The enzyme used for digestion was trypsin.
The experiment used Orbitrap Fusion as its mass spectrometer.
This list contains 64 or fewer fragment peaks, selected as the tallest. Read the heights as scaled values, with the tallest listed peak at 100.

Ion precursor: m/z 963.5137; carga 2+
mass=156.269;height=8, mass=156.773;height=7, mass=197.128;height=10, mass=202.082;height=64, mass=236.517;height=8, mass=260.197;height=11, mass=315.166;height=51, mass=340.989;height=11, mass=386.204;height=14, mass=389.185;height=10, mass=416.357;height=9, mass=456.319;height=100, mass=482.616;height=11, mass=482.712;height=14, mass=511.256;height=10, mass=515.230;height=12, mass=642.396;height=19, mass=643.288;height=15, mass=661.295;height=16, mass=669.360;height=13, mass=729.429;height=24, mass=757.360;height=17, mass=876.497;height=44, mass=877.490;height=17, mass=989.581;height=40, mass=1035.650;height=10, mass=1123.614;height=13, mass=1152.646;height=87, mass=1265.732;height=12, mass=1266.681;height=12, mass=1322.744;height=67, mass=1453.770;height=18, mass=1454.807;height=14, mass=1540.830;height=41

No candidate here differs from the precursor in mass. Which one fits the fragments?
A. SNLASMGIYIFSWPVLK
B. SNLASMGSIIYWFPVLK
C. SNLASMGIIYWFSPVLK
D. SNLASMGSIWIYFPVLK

A
b and y ions matched to peaks: 14 for A, 10 for B, 12 for C and 10 for D.

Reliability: 0.99
Identified fragments:
internal-PV 197.128
b2 202.082
y2 260.197
b3 315.166
b4 386.204
internal-SMGI 389.185
y4 456.319
internal-YIFS 511.256
y5 642.396
b7-H2O 643.288
b7 661.295
y6 729.429
b8-NH3 757.360
y7 876.497
y8 989.581
y9 1152.646
y10 1265.732
y11 1322.744
y13 1540.830